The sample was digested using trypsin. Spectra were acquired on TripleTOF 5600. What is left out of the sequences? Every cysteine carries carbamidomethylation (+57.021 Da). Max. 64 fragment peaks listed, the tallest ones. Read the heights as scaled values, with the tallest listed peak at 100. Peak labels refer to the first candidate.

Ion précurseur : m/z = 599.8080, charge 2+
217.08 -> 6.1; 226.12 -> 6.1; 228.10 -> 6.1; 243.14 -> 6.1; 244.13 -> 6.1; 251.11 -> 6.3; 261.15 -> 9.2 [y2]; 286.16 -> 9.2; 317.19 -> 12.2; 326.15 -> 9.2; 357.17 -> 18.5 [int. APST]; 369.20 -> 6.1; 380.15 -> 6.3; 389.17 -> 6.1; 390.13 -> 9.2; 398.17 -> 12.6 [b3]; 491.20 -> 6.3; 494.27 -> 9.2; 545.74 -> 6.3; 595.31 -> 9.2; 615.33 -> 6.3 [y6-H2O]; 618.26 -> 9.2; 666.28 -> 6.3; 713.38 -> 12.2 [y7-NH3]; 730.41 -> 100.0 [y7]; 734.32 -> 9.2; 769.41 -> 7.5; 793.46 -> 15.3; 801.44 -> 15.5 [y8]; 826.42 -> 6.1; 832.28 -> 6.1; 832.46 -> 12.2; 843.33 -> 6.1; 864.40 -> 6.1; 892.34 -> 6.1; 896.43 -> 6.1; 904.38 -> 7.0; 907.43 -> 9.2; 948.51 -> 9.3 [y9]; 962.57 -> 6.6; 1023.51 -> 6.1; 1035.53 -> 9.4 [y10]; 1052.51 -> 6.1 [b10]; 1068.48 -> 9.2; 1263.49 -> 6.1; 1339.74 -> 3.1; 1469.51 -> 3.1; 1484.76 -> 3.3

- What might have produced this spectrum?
  YSFAPSTAINK (secure)

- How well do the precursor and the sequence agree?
  The theoretical value, m/z 599.8088, yields a relative error of -1.3 ppm.

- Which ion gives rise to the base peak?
  m/z 730.41 is y7: the last 7 residues (PSTAINK), charge 1+.

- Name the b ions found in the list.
  b3 and b10.

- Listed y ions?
  y2, y7, y8, y9 and y10.